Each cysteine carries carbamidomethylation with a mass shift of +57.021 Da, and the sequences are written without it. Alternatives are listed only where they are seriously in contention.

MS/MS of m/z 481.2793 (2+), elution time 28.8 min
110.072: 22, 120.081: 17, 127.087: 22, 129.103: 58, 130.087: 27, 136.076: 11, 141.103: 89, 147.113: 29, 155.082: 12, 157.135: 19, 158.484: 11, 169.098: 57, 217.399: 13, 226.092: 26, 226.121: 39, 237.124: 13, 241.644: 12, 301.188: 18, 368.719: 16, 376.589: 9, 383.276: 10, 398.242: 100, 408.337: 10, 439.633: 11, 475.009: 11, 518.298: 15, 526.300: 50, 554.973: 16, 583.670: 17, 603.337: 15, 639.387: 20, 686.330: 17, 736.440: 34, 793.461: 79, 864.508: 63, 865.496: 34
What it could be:
  PAGPIGAPGPK	very strong, 99%
Modified residues: none
Precursor mass error: +5.0 ppm
Intensity explained: 70%
Protein's organism: Pogona vitticeps
Measured neutral mass: 960.544 Da
Fragment ions: {"398.242": "y4", "141.103": "a2", "793.461": "y9", "864.508": "y10", "129.103": "y1-H2O", "169.098": "b2", "526.300": "y6", "226.121": "b3", "736.440": "y8", "147.113": "y1", "130.087": "y1-NH3", "127.087": "int(GP-CO)", "639.387": "y7", "301.188": "y3", "368.719": "y8++", "155.082": "int(GP)"}

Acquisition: Species in the dataset: Anolis carolinensis and Pogona vitticeps. Sample details: material: back skin. Protease for the digest: trypsin. Instrument = Orbitrap Exploris 480; fragmentation = HCD.